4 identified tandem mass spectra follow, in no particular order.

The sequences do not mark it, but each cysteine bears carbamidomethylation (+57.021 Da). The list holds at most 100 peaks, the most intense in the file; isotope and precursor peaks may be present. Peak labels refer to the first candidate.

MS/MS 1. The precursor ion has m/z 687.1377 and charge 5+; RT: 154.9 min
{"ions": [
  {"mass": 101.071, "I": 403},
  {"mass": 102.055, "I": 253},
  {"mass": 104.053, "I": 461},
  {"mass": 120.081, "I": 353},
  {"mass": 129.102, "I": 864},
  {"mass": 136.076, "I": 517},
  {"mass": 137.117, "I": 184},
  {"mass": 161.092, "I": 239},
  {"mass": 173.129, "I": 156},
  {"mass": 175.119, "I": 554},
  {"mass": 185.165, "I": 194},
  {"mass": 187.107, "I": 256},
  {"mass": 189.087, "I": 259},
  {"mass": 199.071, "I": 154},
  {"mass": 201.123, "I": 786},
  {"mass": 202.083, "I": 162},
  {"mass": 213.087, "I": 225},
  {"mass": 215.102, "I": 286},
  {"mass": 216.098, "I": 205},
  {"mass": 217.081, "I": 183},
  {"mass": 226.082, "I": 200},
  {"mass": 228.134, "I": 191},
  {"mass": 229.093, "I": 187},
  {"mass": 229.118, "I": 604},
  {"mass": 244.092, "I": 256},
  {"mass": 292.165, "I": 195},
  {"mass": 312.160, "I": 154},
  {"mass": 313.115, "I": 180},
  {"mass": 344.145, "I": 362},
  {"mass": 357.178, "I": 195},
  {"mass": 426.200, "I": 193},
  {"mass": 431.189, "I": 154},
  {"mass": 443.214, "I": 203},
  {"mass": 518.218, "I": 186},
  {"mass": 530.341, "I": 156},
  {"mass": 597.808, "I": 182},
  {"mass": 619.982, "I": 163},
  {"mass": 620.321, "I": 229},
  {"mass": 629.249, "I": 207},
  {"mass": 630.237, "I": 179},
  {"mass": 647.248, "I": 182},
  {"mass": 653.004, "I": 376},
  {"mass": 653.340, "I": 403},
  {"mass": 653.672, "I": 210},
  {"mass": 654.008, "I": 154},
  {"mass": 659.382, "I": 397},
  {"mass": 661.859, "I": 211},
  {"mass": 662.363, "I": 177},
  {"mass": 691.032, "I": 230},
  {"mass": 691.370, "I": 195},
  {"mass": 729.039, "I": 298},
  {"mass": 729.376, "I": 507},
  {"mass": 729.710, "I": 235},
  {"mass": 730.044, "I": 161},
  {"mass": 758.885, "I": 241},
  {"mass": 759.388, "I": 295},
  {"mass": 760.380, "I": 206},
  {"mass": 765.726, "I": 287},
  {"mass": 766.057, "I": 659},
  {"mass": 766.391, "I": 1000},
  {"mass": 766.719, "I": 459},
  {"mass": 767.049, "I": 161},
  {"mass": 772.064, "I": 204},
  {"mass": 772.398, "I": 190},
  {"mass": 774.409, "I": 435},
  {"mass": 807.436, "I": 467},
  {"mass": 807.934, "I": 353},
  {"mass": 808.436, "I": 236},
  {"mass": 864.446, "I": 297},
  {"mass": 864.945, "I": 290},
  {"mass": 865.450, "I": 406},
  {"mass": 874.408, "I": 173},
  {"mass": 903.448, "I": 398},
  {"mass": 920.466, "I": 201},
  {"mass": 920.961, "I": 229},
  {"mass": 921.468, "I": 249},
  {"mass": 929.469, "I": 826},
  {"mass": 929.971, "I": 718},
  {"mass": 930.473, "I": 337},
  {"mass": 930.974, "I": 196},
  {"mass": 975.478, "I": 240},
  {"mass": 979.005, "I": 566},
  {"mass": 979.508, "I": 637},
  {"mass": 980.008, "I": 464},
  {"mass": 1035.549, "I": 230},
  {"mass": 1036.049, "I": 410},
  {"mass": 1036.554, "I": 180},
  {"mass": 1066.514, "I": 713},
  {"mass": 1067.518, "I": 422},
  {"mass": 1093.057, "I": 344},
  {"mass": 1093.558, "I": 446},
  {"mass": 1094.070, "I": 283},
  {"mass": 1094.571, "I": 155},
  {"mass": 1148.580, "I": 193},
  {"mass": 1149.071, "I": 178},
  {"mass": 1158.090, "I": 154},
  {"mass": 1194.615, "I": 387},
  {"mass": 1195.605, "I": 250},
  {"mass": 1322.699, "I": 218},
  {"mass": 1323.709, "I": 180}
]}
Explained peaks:
| m/z | ion |
|---|---|
| 175.119 | y1 |
| 530.341 | y4 |
| 659.382 | y5 |
| 774.409 | y6 |
| 903.448 | y7 |
| 1066.514 | y8 |
| 1194.615 | y9 |
| 597.808 | y9 2+ |
| 1322.699 | y10 |
| 661.859 | y10 2+ |
| 807.436 | y12 2+ |
| 929.469 | y14 2+ |
| 619.982 | y14 3+ |
| 979.005 | y15 2+ |
| 653.004 | y15 3+ |
| 1035.549 | y16 2+ |
| 1093.057 | y17 2+ |
| 729.039 | y17 3+ |
| 189.087 | b2 |
| 431.189 | b4 |
| 518.218 | b5 |
| 920.466 | y14-H2O 2+ |
| 1148.580 | y18-NH3 2+ |
| 629.249 | b6-H2O |
| 630.237 | b6-NH3 |
| 161.092 | a2 |
| 199.071 | internal SE-H2O |
| 201.123 | internal DL-CO |
| 202.083 | internal NS |
| 216.098 | internal SQ |
| 217.081 | internal SE |
| 228.134 | internal LN |
| 229.093 | internal NN |
| 229.118 | internal DL |
| 244.092 | internal QD |
| 292.165 | internal YK |
| 344.145 | internal VED |
| 357.178 | internal ELN |
| 101.071 | Imm-Q |
| 102.055 | Imm-E |
| 104.053 | Imm-M |
| 136.076 | Imm-Y |
| 620.321 | y14 3+ M+1 |
| 653.340 | y15 3+ M+1 |
| 653.672 | y15 3+ M+2 |
| 654.008 | y15 3+ M+3 |
| 662.363 | y10 2+ M+1 |
| 729.376 | y17 3+ M+1 |
| 729.710 | y17 3+ M+2 |
| 730.044 | y17 3+ M+3 |
| 807.934 | y12 2+ M+1 |
| 808.436 | y12 2+ M+2 |
| 920.961 | y14-H2O 2+ M+1 |
| 921.468 | y14-H2O 2+ M+2 |
| 929.971 | y14 2+ M+1 |
| 930.473 | y14 2+ M+2 |
| 930.974 | y14 2+ M+3 |
| 979.508 | y15 2+ M+1 |
| 980.008 | y15 2+ M+2 |
| 1036.049 | y16 2+ M+1 |
| 1036.554 | y16 2+ M+2 |
| 1067.518 | y8 M+1 |
| 1093.558 | y17 2+ M+1 |
| 1149.071 | y18-NH3 2+ M+1 |
| 1323.709 | y10 M+1 |
Call: TSQNSELNNMQDLVEDYKKKYEDEINKR
Chance of being right: 0.99
Modifications: none; Backbone bonds with an ion: 16 of 27

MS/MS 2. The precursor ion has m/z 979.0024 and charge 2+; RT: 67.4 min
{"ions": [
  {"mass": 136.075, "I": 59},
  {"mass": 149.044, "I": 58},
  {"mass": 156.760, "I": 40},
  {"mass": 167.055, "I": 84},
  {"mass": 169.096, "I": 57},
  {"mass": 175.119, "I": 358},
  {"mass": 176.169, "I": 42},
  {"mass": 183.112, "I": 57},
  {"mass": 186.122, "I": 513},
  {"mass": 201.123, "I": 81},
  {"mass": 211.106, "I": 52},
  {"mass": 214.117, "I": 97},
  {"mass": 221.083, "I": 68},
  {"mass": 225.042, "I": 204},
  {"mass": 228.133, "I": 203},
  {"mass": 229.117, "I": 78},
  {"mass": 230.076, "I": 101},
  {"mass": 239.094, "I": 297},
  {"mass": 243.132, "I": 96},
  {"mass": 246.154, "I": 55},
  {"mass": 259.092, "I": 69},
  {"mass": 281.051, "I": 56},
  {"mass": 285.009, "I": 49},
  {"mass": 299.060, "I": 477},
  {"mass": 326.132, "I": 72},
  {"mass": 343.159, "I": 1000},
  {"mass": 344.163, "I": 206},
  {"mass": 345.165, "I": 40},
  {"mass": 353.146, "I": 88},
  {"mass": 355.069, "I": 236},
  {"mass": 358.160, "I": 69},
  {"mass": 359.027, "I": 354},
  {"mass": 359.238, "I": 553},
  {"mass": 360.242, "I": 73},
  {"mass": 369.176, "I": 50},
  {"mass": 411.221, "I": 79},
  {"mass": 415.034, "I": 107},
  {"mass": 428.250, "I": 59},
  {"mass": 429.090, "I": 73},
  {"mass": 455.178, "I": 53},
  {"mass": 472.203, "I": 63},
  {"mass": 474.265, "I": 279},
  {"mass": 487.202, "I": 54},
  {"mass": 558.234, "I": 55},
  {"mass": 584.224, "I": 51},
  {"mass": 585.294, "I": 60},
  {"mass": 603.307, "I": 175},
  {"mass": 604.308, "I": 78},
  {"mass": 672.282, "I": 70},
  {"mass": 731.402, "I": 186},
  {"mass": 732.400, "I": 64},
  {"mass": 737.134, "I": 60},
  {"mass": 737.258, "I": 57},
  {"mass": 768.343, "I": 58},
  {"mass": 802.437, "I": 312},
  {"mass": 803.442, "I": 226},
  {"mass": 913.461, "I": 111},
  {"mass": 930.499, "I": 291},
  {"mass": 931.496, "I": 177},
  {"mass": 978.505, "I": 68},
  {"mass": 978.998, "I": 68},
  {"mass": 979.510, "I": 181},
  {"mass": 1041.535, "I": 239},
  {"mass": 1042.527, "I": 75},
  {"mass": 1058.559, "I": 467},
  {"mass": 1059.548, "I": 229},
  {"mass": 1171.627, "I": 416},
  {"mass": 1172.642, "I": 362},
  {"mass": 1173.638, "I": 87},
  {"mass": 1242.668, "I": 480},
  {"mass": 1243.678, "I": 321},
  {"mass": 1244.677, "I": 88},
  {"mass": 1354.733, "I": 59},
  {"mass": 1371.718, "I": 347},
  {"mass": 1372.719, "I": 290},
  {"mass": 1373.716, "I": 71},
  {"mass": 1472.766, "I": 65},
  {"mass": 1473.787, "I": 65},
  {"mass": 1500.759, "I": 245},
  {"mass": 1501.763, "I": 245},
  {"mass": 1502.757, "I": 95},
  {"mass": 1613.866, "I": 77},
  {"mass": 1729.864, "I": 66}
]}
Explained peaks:
| m/z | ion |
|---|---|
| 175.119 | y1 |
| 246.154 | y2 |
| 359.238 | y3 |
| 474.265 | y4 |
| 603.307 | y5 |
| 731.402 | y6 |
| 802.437 | y7 |
| 930.499 | y8 |
| 1058.559 | y9 |
| 1171.627 | y10 |
| 1242.668 | y11 |
| 1371.718 | y12 |
| 1500.759 | y13 |
| 1613.866 | y14 |
| 228.133 | b2 |
| 343.159 | b3 |
| 585.294 | b5 |
| 913.461 | y8-NH3 |
| 1041.535 | y9-NH3 |
| 211.106 | b2-NH3 |
| 326.132 | b3-NH3 |
| 768.343 | b7-NH3 |
| 978.505 | p 2+ |
| 201.123 | internal DL-CO |
| 229.117 | internal DL |
| 230.076 | internal ND |
| 243.132 | internal LE |
| 259.092 | internal EE |
| 358.160 | internal DLE |
| 472.203 | internal NDLE |
| 487.202 | internal DLEE |
| 344.163 | b3 M+1 |
| 345.165 | b3 M+2 |
| 360.242 | y3 M+1 |
| 604.308 | y5 M+1 |
| 732.400 | y6 M+1 |
| 803.442 | y7 M+1 |
| 931.496 | y8 M+1 |
| 978.998 | p 2+ M+1 |
| 1243.678 | y11 M+1 |
| 1244.677 | y11 M+2 |
| 1372.719 | y12 M+1 |
| 1373.716 | y12 M+2 |
| 1501.763 | y13 M+1 |
| 1502.757 | y13 M+2 |
Call: LNDLEEALQQAKEDLAR via the M+1 peak
Chance of being right: 0.90
Modifications: none; Backbone bonds with an ion: 15 of 16

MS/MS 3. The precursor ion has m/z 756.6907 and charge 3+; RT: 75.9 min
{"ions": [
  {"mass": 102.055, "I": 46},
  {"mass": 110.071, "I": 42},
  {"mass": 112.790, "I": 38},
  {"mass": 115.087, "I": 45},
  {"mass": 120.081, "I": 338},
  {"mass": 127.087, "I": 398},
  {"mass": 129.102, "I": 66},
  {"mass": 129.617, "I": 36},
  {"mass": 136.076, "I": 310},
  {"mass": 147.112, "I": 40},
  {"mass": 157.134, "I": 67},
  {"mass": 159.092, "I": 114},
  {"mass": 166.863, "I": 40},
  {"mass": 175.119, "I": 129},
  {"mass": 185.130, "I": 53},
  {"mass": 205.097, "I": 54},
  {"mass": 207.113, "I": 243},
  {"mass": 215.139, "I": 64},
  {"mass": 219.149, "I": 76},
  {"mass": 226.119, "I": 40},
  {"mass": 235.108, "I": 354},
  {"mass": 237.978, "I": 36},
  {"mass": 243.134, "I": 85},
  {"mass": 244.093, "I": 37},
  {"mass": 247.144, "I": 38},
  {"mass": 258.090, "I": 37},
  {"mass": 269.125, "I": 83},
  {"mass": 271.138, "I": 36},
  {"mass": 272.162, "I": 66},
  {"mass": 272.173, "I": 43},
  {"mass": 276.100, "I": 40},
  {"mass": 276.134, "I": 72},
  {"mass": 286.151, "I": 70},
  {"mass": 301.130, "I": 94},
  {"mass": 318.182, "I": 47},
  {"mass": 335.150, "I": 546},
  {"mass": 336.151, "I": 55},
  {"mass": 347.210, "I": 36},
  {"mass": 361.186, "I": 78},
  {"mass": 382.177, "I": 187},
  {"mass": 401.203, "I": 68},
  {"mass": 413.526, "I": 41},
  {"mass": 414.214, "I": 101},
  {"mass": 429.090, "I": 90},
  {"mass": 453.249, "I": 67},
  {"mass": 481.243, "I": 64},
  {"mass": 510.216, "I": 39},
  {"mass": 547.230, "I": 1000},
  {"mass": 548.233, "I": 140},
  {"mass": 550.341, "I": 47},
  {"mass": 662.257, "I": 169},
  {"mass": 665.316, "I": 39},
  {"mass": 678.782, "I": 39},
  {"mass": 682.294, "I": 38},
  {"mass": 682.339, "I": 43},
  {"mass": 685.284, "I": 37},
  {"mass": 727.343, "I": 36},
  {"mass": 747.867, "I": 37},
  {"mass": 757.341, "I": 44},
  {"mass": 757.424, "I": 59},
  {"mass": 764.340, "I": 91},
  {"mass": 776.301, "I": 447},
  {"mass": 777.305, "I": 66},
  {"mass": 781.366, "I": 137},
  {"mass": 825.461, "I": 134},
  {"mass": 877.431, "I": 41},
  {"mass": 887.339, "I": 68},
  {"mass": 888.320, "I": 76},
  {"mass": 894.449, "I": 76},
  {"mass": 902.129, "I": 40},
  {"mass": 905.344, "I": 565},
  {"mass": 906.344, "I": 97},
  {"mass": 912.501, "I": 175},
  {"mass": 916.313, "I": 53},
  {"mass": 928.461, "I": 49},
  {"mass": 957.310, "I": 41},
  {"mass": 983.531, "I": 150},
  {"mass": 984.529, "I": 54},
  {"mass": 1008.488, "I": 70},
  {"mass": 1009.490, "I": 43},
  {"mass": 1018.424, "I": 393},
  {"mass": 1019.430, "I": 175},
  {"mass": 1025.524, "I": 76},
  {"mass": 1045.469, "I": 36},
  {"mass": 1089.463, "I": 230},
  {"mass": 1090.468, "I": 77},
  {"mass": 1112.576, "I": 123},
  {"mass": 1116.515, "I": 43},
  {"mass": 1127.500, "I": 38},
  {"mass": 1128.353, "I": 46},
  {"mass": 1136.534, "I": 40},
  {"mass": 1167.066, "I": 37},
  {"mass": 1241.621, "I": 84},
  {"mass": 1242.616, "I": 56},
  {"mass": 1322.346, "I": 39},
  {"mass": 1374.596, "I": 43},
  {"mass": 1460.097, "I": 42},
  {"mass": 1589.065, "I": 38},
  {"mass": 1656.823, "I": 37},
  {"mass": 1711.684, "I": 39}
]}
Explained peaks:
| m/z | ion |
|---|---|
| 175.119 | y1 |
| 335.150 | y2 |
| 547.230 | y4 |
| 662.257 | y5 |
| 776.301 | y6 |
| 905.344 | y7 |
| 1018.424 | y8 |
| 1089.463 | y9 |
| 1374.596 | y11 |
| 235.108 | b2 |
| 382.177 | b3 |
| 481.243 | b4 |
| 781.366 | b6 |
| 894.449 | b7 |
| 1008.488 | b8 |
| 887.339 | y7-H2O |
| 888.320 | y7-NH3 |
| 764.340 | b6-NH3 |
| 877.431 | b7-NH3 |
| 207.113 | a2 |
| 453.249 | a4 |
| 157.134 | internal AL-CO |
| 185.130 | internal AL |
| 215.139 | internal LE-CO |
| 219.149 | internal FV-CO |
| 243.134 | internal LE |
| 244.093 | internal EN |
| 247.144 | internal FV |
| 286.151 | internal NK[+43.0058] |
| 301.130 | internal NW |
| 318.182 | internal AFV |
| 361.186 | internal FVN |
| 414.214 | internal NWI |
| 102.055 | Imm-E |
| 120.081 | Imm-F |
| 136.076 | Imm-Y |
| 159.092 | Imm-W |
| 336.151 | y2 M+1 |
| 548.233 | y4 M+1 |
| 777.305 | y6 M+1 |
| 906.344 | y7 M+1 |
| 1009.490 | b8 M+1 |
| 1019.430 | y8 M+1 |
| 1090.468 | y9 M+1 |
Call: YAFVNWINK[+43.0058]ALENDPDCR
Chance of being right: 0.99
Modifications: carbamylation on K9; Backbone bonds with an ion: 14 of 17

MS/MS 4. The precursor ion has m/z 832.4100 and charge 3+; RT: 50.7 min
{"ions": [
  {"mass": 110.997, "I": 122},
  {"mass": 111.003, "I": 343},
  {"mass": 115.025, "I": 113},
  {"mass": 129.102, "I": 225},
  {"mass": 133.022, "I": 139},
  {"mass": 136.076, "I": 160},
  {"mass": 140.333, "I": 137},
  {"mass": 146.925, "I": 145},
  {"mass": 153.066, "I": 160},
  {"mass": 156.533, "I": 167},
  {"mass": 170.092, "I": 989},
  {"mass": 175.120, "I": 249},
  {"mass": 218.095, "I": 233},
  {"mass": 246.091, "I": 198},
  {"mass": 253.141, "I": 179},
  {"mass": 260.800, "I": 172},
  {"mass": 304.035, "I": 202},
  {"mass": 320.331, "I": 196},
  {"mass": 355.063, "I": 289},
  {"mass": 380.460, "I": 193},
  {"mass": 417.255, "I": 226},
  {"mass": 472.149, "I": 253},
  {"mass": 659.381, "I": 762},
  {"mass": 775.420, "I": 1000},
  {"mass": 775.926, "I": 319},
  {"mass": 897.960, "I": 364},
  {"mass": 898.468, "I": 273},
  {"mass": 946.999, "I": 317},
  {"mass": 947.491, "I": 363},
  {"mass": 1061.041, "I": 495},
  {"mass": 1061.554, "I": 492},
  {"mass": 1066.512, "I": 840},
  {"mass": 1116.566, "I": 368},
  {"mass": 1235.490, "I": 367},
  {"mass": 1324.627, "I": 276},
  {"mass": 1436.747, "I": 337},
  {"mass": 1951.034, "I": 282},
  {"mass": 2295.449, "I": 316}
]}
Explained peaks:
| m/z | ion |
|---|---|
| 175.120 | y1 |
| 417.255 | y3 |
| 659.381 | y5 |
| 1066.512 | y8 |
| 1436.747 | y11 |
| 775.420 | y12 2+ |
| 946.999 | y15 2+ |
| 1061.041 | y17 2+ |
| 246.091 | b2 |
| 1116.566 | y18-NH3 2+ |
| 472.149 | b4-NH3 |
| 218.095 | a2 |
| 136.076 | Imm-Y |
| 775.926 | y12 2+ M+1 |
Call: NMQDLVEDLKNKYEDEINKR via the M+1 peak
Chance of being right: 0.85
Could also be: something else (0.15)
Modifications: none; Backbone bonds with an ion: 9 of 19

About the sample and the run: The sample was obtained from Homo sapiens. Proteins were subjected to digestion with trypsin. The peptide ions were fragmented by HCD.